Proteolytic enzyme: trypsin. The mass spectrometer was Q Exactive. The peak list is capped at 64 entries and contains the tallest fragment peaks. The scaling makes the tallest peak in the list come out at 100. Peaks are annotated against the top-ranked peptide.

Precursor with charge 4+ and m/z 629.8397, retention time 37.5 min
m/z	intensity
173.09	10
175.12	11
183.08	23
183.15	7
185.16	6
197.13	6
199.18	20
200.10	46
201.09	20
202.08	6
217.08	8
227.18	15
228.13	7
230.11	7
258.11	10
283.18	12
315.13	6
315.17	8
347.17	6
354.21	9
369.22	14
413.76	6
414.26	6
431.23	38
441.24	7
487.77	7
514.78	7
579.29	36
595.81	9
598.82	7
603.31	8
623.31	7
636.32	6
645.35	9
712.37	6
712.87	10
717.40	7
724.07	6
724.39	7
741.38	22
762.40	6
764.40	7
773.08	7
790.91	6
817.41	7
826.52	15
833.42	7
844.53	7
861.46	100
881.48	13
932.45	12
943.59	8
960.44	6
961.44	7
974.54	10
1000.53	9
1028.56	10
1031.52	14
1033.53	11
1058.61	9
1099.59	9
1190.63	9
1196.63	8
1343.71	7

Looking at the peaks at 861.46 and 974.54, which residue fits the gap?
The gap is 113.08, which matches leucine or isoleucine (L/I), residue mass 113.08.

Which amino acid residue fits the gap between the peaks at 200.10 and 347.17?
Observed 147.07, residue mass 147.07, matched to phenylalanine (F).

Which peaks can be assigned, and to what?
[(175.12, "y1 +R"), (579.29, "y5"), (764.40, "y7 +GK"), (861.46, "y8 +P"), (431.23, "y8^2+"), (974.54, "y9 +I"), (487.77, "y9^2+"), (1190.63, "y11 +SE"), (595.81, "y11^2+"), (645.35, "y12^2+ +V"), (724.07, "y20^3+"), (773.08, "y21^3+ +F"), (200.10, "b2 +AQ"), (347.17, "b3 +F"), (1000.53, "b9"), (1099.59, "b10 +V"), (1028.56, "y19-NH3^2+"), (183.08, "b2-NH3"), (173.09, "int EA-CO"), (201.09, "int EA"), (217.08, "int SE"), (228.13, "int VQ"), (283.18, "int PGK"), (315.17, "int SVQ")]

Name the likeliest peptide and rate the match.
AQFPLREASVQVSEIPGKPGSYR
Probability correct: 99%

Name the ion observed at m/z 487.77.
For m/z 487.77, the assignment is y9^2+: the last 9 residues (IPGKPGSYR), charge 2+.

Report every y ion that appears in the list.
y1, y5, y7, y8, y9, y11, y12, y20 and y21.

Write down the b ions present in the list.
b2, b3, b9 and b10.

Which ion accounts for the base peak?
m/z 861.46 corresponds to y8, i.e. the last 8 residues (PGKPGSYR), charge 1+.